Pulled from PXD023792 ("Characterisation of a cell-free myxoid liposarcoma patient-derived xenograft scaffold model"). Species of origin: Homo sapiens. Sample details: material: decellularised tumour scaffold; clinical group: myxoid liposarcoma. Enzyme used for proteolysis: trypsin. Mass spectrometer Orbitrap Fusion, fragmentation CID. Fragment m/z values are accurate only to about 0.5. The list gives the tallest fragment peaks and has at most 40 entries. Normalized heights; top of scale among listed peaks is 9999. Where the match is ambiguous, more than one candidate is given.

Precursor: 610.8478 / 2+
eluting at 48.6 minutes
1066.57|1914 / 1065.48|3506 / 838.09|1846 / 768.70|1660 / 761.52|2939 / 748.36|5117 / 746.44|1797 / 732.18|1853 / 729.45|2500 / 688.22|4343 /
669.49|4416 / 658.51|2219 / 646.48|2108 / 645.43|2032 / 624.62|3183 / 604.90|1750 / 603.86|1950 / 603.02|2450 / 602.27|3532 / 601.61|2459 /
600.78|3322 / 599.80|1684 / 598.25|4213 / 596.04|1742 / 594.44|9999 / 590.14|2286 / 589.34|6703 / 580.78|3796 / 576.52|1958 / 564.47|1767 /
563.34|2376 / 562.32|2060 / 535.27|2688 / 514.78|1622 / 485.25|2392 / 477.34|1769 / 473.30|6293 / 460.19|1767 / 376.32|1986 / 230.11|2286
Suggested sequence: [TMT6plex]-C[Methylthio]LAGQPK[TMT6plex]
Chance of being right: 0.99
Other contenders: n/a
Calculated mass: 1219.6823 Da
Matched intensity: 20%
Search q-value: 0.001
Protein match: Neurofibromin (NF1, P21359)
Species: Homo sapiens
Observed mass: 1219.681 Da
Peak identities:
376.32 → y1
473.30 → y2
658.51 → y4
729.45 → y5
563.34 → b3
748.36 → b5
535.27 → a3